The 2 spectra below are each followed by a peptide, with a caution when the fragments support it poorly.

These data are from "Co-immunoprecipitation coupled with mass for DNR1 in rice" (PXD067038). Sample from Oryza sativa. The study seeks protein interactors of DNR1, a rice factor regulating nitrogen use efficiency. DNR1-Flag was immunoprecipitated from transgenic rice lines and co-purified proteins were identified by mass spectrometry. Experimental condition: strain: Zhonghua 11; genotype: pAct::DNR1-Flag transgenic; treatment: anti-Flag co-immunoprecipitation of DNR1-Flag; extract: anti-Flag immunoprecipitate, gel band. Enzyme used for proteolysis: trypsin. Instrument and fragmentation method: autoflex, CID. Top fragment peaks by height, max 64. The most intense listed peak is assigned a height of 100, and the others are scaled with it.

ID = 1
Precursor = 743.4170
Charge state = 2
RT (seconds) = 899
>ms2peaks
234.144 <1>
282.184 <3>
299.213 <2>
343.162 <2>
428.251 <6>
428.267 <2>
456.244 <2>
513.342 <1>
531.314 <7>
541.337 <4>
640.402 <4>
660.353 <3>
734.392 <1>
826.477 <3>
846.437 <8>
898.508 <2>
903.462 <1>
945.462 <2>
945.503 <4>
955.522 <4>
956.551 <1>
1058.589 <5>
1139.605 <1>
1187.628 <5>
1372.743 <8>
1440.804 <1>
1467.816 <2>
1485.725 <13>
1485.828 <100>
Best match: IK(+57.02)EIVWEPSISK, 70%; alternatively (+57.02)-IKEIVWEPSISK, 20%
Same sequence; the site is what is uncertain.
Ion assignments for the first candidate: {"y2": 234.14, "b2-17": 282.18, "b2": 299.21, "b3": 428.25, "a4": 513.34, "y5": 531.31, "b4": 541.34, "b5": 640.40, "y6": 660.35, "b6": 826.48, "y7": 846.44, "y8": 945.50, "b7": 955.52, "y9": 1058.59, "b9": 1139.61, "y10": 1187.63, "y11": 1372.74, "precursor": 1485.83}

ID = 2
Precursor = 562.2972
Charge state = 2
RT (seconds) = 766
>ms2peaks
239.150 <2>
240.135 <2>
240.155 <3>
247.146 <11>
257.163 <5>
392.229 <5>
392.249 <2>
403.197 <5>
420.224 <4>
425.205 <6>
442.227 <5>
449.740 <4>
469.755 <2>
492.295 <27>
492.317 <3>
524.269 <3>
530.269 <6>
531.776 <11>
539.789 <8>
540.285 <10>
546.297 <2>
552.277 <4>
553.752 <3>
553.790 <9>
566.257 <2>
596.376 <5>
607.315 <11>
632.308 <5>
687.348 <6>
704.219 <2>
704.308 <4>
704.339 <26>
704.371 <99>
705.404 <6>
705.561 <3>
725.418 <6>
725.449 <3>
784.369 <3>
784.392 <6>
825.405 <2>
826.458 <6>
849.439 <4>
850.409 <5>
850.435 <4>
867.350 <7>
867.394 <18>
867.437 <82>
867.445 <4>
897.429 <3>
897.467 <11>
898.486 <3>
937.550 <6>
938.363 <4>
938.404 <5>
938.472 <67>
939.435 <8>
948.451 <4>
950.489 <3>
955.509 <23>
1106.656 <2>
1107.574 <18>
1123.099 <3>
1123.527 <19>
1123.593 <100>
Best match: K(+57.02)AYPDAFVR, 70%; alternatively (+57.02)-KAYPDAFVR, 20%
Same sequence; the site is what is uncertain.
Ion assignments for the first candidate: {"b2-18": 239.15, "b2-17": 240.14, "internal FV": 247.15, "b2": 257.16, "a3": 392.23, "b3-17": 403.20, "b3": 420.22, "y4": 492.30, "precursor-17(2+)": 553.79, "y5": 607.32, "b5": 632.31, "y6-17": 687.35, "y6": 704.37, "y7-18": 849.44, "b7": 850.41, "y7": 867.44, "y8": 938.47, "precursor": 1123.59}